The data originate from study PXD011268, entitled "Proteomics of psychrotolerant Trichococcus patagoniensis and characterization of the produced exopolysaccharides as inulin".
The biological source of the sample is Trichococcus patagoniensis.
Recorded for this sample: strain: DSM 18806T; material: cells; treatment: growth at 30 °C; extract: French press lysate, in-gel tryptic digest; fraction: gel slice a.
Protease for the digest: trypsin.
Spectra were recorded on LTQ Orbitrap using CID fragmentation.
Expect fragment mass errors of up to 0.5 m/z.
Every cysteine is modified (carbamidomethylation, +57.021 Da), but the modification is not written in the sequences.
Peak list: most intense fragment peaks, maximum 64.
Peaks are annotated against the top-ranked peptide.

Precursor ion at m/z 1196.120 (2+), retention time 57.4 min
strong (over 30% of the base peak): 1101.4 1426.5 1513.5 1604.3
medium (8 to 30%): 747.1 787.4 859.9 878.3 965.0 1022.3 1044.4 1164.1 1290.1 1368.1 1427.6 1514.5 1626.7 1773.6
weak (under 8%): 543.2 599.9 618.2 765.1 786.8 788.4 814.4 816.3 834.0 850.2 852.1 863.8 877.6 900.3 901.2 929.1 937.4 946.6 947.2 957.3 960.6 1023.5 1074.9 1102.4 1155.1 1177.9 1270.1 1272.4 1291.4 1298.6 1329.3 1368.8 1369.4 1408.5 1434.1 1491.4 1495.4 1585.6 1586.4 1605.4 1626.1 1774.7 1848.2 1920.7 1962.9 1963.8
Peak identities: 1426.5 = y13; 1513.5 = y14; 1604.3 = b15; 1101.4 = y10; 965.0 = b8; 787.4 = y6; 878.3 = b7; 1773.6 = y16; 747.1 = b6-H2O; 1514.5 = y14 M+1; 1427.6 = y13 M+1; 1626.7 = y15; 1044.4 = y9; 947.2 = b8-H2O; 765.1 = b6; 957.3 = y8; 1586.4 = b15-H2O; 1605.4 = b15 M+1; 900.3 = y7; 1102.4 = y10 M+1; 1074.9 = y19++; 788.4 = y6 M+1; 1491.4 = b14; 618.2 = b5; 1495.4 = y14-H2O; 937.4 = a8; 1774.7 = y16 M+1; 543.2 = y4; 1272.4 = b11-H2O; 850.2 = a7; 1920.7 = y17; 1408.5 = y13-H2O
Peptide call: ELDLFM(+15.99)ISPEVGSGLPFWLPK
Est. probability: 99%
Monoisotopic mass: 2390.2232 Da; Explained intensity: 74%; Backbone bonds with an ion: 12 of 20; Species: Trichococcus patagoniensis; Precursor neutral mass: 2390.225 Da